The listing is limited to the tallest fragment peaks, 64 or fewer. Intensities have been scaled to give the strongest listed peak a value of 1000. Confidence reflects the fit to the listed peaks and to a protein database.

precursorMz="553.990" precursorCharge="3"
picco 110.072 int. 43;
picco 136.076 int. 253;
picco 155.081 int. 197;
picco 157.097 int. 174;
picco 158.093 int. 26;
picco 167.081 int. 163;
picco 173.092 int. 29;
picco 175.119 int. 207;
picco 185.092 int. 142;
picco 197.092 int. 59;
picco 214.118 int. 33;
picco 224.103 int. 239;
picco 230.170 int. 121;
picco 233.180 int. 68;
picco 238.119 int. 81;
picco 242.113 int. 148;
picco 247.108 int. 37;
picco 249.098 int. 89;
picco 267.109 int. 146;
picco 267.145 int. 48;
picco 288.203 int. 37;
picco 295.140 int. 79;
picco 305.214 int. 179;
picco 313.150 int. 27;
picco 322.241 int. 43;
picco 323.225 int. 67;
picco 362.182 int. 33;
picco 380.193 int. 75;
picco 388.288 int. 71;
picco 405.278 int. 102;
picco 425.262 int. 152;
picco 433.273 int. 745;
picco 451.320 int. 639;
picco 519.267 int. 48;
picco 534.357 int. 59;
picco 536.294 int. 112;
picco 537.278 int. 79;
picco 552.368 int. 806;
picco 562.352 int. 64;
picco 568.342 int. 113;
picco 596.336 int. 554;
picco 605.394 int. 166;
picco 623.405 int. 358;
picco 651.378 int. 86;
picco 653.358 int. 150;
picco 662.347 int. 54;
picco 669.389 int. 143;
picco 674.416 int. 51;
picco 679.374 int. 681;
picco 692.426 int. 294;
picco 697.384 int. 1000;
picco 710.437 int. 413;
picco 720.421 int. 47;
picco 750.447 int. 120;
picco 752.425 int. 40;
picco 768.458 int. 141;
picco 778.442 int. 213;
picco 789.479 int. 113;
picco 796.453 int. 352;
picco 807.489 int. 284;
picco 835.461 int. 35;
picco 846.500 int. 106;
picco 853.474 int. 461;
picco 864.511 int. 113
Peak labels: y1 +K(tmtpro) at 451.320 | y2 +T at 552.368 | y3 +A at 623.405 | y4 +S at 710.437 | y5 +P at 807.489 | y6 +G at 864.511 | b1 +(tmtpro)-Q at 433.273 | b2 +Y at 596.336 | b3 +T at 697.384 | b4 +V at 796.453 | b5 +G at 853.474 | y2-H2O at 534.357 | y3-H2O at 605.394 | y4-H2O at 692.426 | y5-H2O at 789.479 | y6-H2O at 846.500 | b3-H2O at 679.374 | b4-H2O at 778.442 | b5-H2O at 835.461 | a1 at 405.278 | a2 at 568.342 | a3 at 669.389 | a4 at 768.458 | int GP at 155.081 | int VG at 157.097 | int PS-H2O at 167.081 | int AT at 173.092 | int PS at 185.092 | int GPS-H2O at 224.103 | int GPS at 242.113 | int GPSA at 313.150 | immonium Y at 136.076 | cleaved tag at 305.214
Match: (tmtpro)-QYTVGPSATK(tmtpro)
Chance of being right: 99%
Explained intensity: 80%
Bond coverage: 9 of 9
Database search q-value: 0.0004
Protein match: Fibronectin (FN1, A0A9F5IAW4)
Protein positions: 1041-1050
Protein's organism: Python bivittatus
Precursor neutral mass: 1658.948 Da

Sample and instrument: The sample originates from Python bivittatus. Experimental condition: material: heart ventricle tissue; mixed: pooled feeding timepoints (TMT multiplex). Digestion protease: trypsin. These spectra were measured on Q Exactive HF-X. These are deconvoluted peaks, so an ion of higher charge, the precursor included, can appear at its 1+ m/z.